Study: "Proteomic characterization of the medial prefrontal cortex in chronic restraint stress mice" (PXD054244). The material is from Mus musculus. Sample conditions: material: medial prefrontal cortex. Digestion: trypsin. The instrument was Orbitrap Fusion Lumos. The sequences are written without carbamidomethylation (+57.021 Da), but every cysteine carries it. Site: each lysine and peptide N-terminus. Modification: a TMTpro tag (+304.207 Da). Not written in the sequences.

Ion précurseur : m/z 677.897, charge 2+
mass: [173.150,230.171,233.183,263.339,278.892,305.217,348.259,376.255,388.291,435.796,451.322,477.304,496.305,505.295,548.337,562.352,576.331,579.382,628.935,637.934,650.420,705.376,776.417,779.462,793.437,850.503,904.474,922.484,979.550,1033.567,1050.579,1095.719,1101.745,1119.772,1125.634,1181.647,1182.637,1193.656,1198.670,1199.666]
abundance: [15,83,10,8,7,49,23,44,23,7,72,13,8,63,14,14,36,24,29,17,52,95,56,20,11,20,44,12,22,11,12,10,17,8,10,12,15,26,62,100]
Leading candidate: AEAEAQK
Reliability: high
Mods: only the fixed ones
Share of listed intensity explained: 56%
Backbone bonds with an ion: 6 of 6
Residues the ladder does not order: none
Fragment ions:
m/z 451.322: y1 +K
m/z 579.382: y2 +Q
m/z 650.420: y3 +A
m/z 779.462: y4 +E
m/z 850.503: y5 +A
m/z 979.550: y6 +E
m/z 376.255: b1 +A
m/z 505.295: b2 +E
m/z 576.331: b3 +A
m/z 705.376: b4 +E
m/z 776.417: b5 +A
m/z 904.474: b6 +Q
m/z 562.352: y2-17
m/z 348.259: a1
m/z 477.304: a2
m/z 548.337: a3
m/z 305.217: tag ion